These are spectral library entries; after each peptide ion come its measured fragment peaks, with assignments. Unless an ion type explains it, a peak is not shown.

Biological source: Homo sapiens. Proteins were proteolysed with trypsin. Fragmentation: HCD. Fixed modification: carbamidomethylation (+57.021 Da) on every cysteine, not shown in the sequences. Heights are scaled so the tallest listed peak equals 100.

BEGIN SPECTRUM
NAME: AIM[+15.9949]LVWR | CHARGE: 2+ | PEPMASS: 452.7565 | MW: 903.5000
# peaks
mz:112.088 RelativeIntensity:1 label:imm. R-NH3
mz:157.134 RelativeIntensity:100 label:a2
mz:158.093 RelativeIntensity:3 label:y1-NH3
mz:159.092 RelativeIntensity:7 label:imm. W
mz:175.119 RelativeIntensity:24 label:y1
mz:185.128 RelativeIntensity:20 label:b2
mz:233.132 RelativeIntensity:9 label:internal IM[+15.9949]-CO
mz:261.126 RelativeIntensity:8 label:internal IM[+15.9949]
mz:268.167 RelativeIntensity:2 label:b3-CH4SO
mz:332.163 RelativeIntensity:14 label:b3
mz:344.171 RelativeIntensity:14 label:y2-NH3
mz:360.196 RelativeIntensity:3 label:internal M[+15.9949]LV
mz:361.198 RelativeIntensity:27 label:y2
mz:420.759 RelativeIntensity:3 label:precursor-CH4SO 2+
mz:460.266 RelativeIntensity:28 label:y3
mz:573.351 RelativeIntensity:68 label:y4
mz:656.387 RelativeIntensity:91 label:y5-CH4SO
mz:720.386 RelativeIntensity:57 label:y5
END SPECTRUM
Chance of being right: 99%

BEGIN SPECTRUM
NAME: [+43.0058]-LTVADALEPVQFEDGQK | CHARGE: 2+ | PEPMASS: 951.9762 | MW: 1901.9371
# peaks
mz:120.081 RelativeIntensity:46 label:imm. F
mz:129.102 RelativeIntensity:29 label:a1
mz:130.086 RelativeIntensity:13 label:y1-NH3
mz:147.112 RelativeIntensity:33 label:y1
mz:157.097 RelativeIntensity:20 label:b1
mz:169.133 RelativeIntensity:6 label:internal PV-CO
mz:171.112 RelativeIntensity:6 label:internal VA
mz:173.128 RelativeIntensity:11 label:internal TV-CO
mz:185.128 RelativeIntensity:11 label:internal AL
mz:197.128 RelativeIntensity:20 label:internal PV
mz:201.123 RelativeIntensity:25 label:internal TV
mz:215.138 RelativeIntensity:18 label:internal LE-CO
mz:227.102 RelativeIntensity:6 label:internal EP
mz:228.133 RelativeIntensity:29 label:internal VQ
mz:240.133 RelativeIntensity:34 label:b2-H2O
mz:243.133 RelativeIntensity:19 label:internal LE
mz:258.108 RelativeIntensity:11 label:internal ADA
mz:258.144 RelativeIntensity:32 label:b2
mz:315.166 RelativeIntensity:22 label:y3-NH3
mz:325.187 RelativeIntensity:15 label:internal PVQ
mz:332.194 RelativeIntensity:6 label:y3
mz:339.202 RelativeIntensity:43 label:b3-H2O
mz:357.174 RelativeIntensity:13 label:internal VADA
mz:357.213 RelativeIntensity:49 label:b3
mz:387.187 RelativeIntensity:21 label:internal TVAD
mz:428.249 RelativeIntensity:32 label:b4
mz:447.217 RelativeIntensity:10 label:y4
mz:525.262 RelativeIntensity:6 label:b5-H2O
mz:543.278 RelativeIntensity:38 label:b5
mz:576.261 RelativeIntensity:14 label:y5
mz:614.316 RelativeIntensity:35 label:b6
mz:723.335 RelativeIntensity:11 label:y6
mz:834.370 RelativeIntensity:11 label:y7-NH3
mz:851.384 RelativeIntensity:6 label:y7
mz:1029.497 RelativeIntensity:6 label:y9-H2O
mz:1030.488 RelativeIntensity:13 label:y9-NH3
mz:1047.509 RelativeIntensity:100 label:y9
mz:1158.543 RelativeIntensity:20 label:y10-H2O
mz:1176.550 RelativeIntensity:32 label:y10
mz:1180.632 RelativeIntensity:6 label:b11
mz:1289.628 RelativeIntensity:18 label:y11
mz:1290.631 RelativeIntensity:19 label:y11 isotope
mz:1360.661 RelativeIntensity:11 label:y12
mz:1475.706 RelativeIntensity:12 label:y13
END SPECTRUM
Chance of being right: 99%

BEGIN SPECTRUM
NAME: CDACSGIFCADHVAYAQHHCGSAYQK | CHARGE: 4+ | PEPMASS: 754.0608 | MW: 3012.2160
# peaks
mz:101.071 RelativeIntensity:9 label:imm. Q
mz:110.071 RelativeIntensity:36 label:imm. H
mz:120.081 RelativeIntensity:19 label:imm. F
mz:129.102 RelativeIntensity:40 label:y1-H2O
mz:130.086 RelativeIntensity:13 label:y1-NH3
mz:133.043 RelativeIntensity:65 label:a1
mz:136.075 RelativeIntensity:20 label:imm. Y
mz:143.117 RelativeIntensity:8 label:internal GI-CO
mz:147.112 RelativeIntensity:24 label:y1
mz:159.076 RelativeIntensity:4 label:internal SA
mz:171.112 RelativeIntensity:6 label:internal GI
mz:204.079 RelativeIntensity:8 label:internal AC-CO
mz:232.074 RelativeIntensity:12 label:internal AC
mz:248.069 RelativeIntensity:23 label:a2
mz:257.160 RelativeIntensity:5 label:y2-H2O
mz:258.054 RelativeIntensity:8 label:b2-H2O
mz:258.144 RelativeIntensity:20 label:y2-NH3
mz:275.171 RelativeIntensity:12 label:y2
mz:276.064 RelativeIntensity:100 label:b2
mz:292.128 RelativeIntensity:5 label:internal YQ
mz:305.091 RelativeIntensity:13 label:internal CSG
mz:308.105 RelativeIntensity:4 label:internal FC
mz:319.106 RelativeIntensity:11 label:a3
mz:329.090 RelativeIntensity:6 label:b3-H2O
mz:347.101 RelativeIntensity:98 label:b3
mz:376.128 RelativeIntensity:6 label:internal ACSG
mz:418.174 RelativeIntensity:5 label:internal CSGI
mz:438.233 RelativeIntensity:5 label:y3
mz:475.709 RelativeIntensity:18 label:y8 2+
mz:479.137 RelativeIntensity:5 label:a4
mz:507.131 RelativeIntensity:6 label:b4
mz:544.238 RelativeIntensity:7 label:y9 2+
mz:599.759 RelativeIntensity:6 label:y10-NH3 2+
mz:643.785 RelativeIntensity:4 label:y11 2+
mz:653.323 RelativeIntensity:6 label:y6
mz:750.656 RelativeIntensity:15 label:y19 3+
mz:760.837 RelativeIntensity:15 label:y13 2+
mz:764.265 RelativeIntensity:5 label:b7
mz:788.346 RelativeIntensity:5 label:y20 3+
mz:788.685 RelativeIntensity:8 label:y20 3+ isotope
mz:807.357 RelativeIntensity:24 label:y21 3+
mz:810.368 RelativeIntensity:7 label:y14 2+
mz:813.354 RelativeIntensity:15 label:y7
mz:836.367 RelativeIntensity:30 label:y22 3+
mz:878.899 RelativeIntensity:11 label:y15 2+
mz:889.712 RelativeIntensity:13 label:y23 3+
mz:890.046 RelativeIntensity:24 label:y23 3+ isotope
mz:913.391 RelativeIntensity:14 label:y24 3+
mz:936.418 RelativeIntensity:7 label:y16 2+
mz:950.413 RelativeIntensity:14 label:y8
mz:971.932 RelativeIntensity:11 label:y17 2+
mz:1042.934 RelativeIntensity:4 label:y18-H2O 2+
mz:1051.947 RelativeIntensity:17 label:y18 2+
mz:1087.466 RelativeIntensity:5 label:y9
mz:1116.968 RelativeIntensity:7 label:y19-NH3 2+
mz:1125.481 RelativeIntensity:28 label:y19 2+
mz:1210.528 RelativeIntensity:5 label:y21 2+
mz:1211.036 RelativeIntensity:12 label:y21 2+ isotope
END SPECTRUM
Chance of being right: 99%